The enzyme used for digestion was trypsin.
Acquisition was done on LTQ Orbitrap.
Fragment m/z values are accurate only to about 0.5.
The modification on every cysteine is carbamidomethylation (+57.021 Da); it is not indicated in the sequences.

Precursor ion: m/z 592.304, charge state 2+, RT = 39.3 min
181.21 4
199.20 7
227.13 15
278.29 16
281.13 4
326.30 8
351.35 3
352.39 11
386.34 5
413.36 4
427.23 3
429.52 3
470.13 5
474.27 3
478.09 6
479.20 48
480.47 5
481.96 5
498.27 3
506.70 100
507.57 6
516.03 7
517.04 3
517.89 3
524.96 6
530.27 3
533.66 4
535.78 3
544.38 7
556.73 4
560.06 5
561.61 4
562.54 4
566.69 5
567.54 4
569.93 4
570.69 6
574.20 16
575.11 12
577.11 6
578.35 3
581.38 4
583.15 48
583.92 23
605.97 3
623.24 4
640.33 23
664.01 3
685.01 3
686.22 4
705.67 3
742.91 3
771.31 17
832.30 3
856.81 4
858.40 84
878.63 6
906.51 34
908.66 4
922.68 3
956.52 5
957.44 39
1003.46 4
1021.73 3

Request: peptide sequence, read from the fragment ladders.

For the precursor at m/z 592.304 in charge state 2+, the neutral mass is 1182.593 Da.

From the C-terminus, the y series, with water plus one proton (19.018) as its origin:
y(n) 181.21: +162.19 = residues left unassigned
y(n) 352.39: +171.18 = a gap that may be G + N (this step gives no order)
y(n) 640.33: +287.94 = a gap that may be C(+57.02) + K/Q (this step gives no order)
y(n) 771.31: +130.98 = M
y(n) 858.40: +87.09 = S
y(n) 957.44: +99.04 = V
How far from the last y ion to MH+? 226.16 = a gap that may be E + P, or L/I + L/I (this step gives no order)

b series | from N-terminus | start H+ (1.007):
b2 227.13: +226.12 = a gap that may be E + P, or L/I + L/I (this step gives no order)
b3 326.30: +99.17 = V
b4 413.36: +87.06 = S
b5 544.38: +131.02 = M
b(n) 1003.46: +459.08 = residues left unassigned
From the final b ion to the whole peptide (MH+ minus water): 162.13 = residues left unassigned

From these steps alone: [gap 226.12]VSM[gap 287.94][gap 171.18][gap 162.19].

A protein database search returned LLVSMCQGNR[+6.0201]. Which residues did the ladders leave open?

The gap of 226.12 is LL, calculated 226.168.
The gap of 287.94 is C[+57.0215]Q, calculated 288.089.
The gap of 171.18 is GN, calculated 171.064.
The gap of 162.19 is R[+6.0201], calculated 162.121.
Peptide mass: 1182.594 Da (calculated).

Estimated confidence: secure
What each peak is:
m/z 181.21: y1+
m/z 199.20: a2+
m/z 227.13: b2+
m/z 278.29: y2-NH3+
m/z 326.30: b3+
m/z 352.39: y3+
m/z 413.36: b4+
m/z 479.20: y8++
m/z 535.78: y9++
m/z 544.38: b5+
m/z 583.15: p-H2O++
m/z 640.33: y5+
m/z 771.31: y6+
m/z 858.40: y7+
m/z 957.44: y8+
m/z 1003.46: b9+